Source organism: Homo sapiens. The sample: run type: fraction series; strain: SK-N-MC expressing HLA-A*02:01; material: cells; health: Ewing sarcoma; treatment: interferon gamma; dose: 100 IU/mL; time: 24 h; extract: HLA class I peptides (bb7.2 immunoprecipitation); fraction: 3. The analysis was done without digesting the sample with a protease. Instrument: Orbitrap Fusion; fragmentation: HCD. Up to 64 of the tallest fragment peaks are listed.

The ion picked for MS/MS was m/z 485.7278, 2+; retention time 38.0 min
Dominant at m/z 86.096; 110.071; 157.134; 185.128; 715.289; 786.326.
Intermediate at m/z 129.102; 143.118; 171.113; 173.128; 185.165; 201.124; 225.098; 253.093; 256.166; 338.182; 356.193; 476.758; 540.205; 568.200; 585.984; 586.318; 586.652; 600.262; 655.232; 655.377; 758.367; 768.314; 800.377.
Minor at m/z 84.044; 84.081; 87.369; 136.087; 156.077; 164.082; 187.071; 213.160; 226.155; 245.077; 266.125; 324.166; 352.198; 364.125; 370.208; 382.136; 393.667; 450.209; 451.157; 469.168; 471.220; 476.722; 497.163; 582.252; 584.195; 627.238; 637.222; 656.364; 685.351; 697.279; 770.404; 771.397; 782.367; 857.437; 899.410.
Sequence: ALADEDHSL
Confidence: very high, 99%
Could also be: nothing close
Mods: none; Calculated monoisotopic mass: 969.4403 Da; Precursor error: +0.7 ppm; Backbone bonds with an ion: 6 of 8; Organism: Homo sapiens; Order not fixed by the main ion series: H7-L9
Marked peaks: 84.044 [imm E-H2O], 86.096 [imm L/I], 110.071 [imm H], 157.134 [a2], 185.128 [b2], 187.071 [internal AD], 201.124 [y2-H2O], 225.098 [internal HS], 245.077 [internal DE], 253.093 [internal DH], 256.166 [b3], 338.182 [y3-H2O], 356.193 [y3], 364.125 [internal EDH-H2O], 382.136 [internal EDH], 393.667 [y7++], 450.209 [y8++], 469.168 [internal EDHS], 471.220 [y4], 476.722 [parent-H2O++], 497.163 [internal DEDH], 582.252 [y5-H2O], 600.262 [y5], 697.279 [y6-H2O], 715.289 [y6], 768.314 [y7-H2O], 786.326 [y7], 899.410 [y8]